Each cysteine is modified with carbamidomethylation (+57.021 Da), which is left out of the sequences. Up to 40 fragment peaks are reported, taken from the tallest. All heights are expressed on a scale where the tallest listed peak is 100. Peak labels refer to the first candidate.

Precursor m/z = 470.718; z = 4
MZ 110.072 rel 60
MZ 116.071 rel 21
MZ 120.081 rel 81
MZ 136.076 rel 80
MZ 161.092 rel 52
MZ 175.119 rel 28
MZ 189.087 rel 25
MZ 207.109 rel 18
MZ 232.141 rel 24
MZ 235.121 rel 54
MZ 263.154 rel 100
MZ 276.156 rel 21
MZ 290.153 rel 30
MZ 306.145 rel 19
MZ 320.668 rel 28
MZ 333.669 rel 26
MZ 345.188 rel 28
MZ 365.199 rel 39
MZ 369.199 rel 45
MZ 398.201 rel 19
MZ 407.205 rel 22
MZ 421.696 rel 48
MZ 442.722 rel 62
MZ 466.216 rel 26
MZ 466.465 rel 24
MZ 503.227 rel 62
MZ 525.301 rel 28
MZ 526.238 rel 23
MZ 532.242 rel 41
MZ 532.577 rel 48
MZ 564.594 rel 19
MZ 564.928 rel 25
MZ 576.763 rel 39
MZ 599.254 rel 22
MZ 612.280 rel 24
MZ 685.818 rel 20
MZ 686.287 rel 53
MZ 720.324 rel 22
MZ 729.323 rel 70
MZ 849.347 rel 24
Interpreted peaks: nothing assigned
Peptide: no reliable match
Measured neutral mass: 1878.843 Da

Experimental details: The biological source of the sample is Homo sapiens. Dissociation method: HCD.